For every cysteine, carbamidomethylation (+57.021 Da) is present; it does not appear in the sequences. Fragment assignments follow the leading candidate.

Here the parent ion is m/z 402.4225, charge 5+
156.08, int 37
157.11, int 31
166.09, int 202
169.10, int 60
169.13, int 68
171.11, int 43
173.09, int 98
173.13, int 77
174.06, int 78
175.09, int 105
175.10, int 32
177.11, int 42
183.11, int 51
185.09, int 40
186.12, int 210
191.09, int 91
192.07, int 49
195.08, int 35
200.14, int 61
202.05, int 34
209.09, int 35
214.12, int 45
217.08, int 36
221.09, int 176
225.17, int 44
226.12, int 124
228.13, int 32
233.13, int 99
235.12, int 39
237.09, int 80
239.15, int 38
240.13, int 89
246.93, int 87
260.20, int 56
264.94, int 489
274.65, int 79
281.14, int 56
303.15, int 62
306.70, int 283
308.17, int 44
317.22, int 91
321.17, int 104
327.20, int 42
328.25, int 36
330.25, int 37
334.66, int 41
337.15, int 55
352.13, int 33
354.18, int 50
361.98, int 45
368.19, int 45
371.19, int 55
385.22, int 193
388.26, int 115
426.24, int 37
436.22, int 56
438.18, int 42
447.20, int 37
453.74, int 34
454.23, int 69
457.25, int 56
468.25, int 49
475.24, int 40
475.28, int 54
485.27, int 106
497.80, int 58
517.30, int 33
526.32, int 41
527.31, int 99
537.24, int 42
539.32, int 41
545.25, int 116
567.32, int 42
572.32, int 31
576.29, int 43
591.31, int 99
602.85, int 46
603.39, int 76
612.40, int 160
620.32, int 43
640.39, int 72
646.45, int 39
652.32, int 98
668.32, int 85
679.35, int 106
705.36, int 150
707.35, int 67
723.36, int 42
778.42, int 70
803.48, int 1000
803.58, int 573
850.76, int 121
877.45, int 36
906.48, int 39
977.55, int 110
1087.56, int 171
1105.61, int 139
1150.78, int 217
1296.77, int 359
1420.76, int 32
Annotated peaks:
y2: 260.20
y3: 317.22
y4: 388.26
y5: 517.30
b2: 200.14
b10: 977.55
b11: 1105.61
b12++: 602.85
b14: 1420.76
b2-NH3: 183.11
b3-H2O: 239.15
b3-NH3: 240.13
Potential peptides:
  AKGADKAVHVQVTDAEAGKL, probable
Formula: C86H146N26O29
Calculated monoisotopic mass: 2007.0749 Da
Intensity explained: 9%
Backbone bonds with an ion: 9 of 19
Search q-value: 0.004
Protein: Electron transfer flavoprotein subunit beta (etfb-1, Q9TXI4)
Residues: 77-96
Species: Caenorhabditis elegans

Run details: The analysed material came from Caenorhabditis elegans. Sample details: strain: syp-4::ha(ie29); gfp::cosa-1(meIs8); genotype: HA-tagged SYP-4, GFP-tagged COSA-1; material: meiotic nuclei from germline; time: young adult (48 hours after L1); medium: peptone-enriched nematode growth medium with E. coli OP50; treatment: bait: anti-HA antibody (SYP-4::HA); extract: anti-HA immunoprecipitation, in-gel digestion. Protease for the digest: chymotrypsin.